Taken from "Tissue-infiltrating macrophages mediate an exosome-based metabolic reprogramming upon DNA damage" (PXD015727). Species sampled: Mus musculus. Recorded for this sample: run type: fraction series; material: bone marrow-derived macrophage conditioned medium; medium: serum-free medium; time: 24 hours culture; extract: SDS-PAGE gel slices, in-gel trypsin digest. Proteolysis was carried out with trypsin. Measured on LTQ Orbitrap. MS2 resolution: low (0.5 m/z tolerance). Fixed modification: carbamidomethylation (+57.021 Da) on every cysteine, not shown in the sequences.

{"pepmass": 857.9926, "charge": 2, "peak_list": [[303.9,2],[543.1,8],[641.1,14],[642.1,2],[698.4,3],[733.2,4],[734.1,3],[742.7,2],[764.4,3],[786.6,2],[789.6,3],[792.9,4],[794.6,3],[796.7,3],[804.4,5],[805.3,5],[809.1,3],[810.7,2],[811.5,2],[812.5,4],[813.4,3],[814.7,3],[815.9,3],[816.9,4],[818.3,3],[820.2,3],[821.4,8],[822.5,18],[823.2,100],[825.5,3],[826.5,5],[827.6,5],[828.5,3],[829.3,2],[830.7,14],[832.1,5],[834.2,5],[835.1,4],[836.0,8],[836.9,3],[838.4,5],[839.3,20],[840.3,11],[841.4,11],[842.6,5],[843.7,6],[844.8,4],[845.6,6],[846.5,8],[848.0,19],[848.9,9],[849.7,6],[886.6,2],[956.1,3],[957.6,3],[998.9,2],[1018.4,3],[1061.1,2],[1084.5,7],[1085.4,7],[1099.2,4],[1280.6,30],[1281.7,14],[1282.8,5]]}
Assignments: 1084.5 is y10 | 1280.6 is y12 +PV | 641.1 is y12++ | 827.6 is b8 | 828.5 is b8 iso1 | 1281.7 is y12 iso1
Candidate sequences:
1) GTYIPVPVVKELQSGK | good
Theoretical neutral mass: 1713.9665 Da; Share of listed intensity explained: 16%; Bonds covered: 3 of 15; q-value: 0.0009; Protein match: Coagulation factor XIII A chain (F13a1, Q8BH61); Position in protein: 115-130; Order not fixed by the main ion series: G1-I4, P5-V6, P7-V8, V9-K16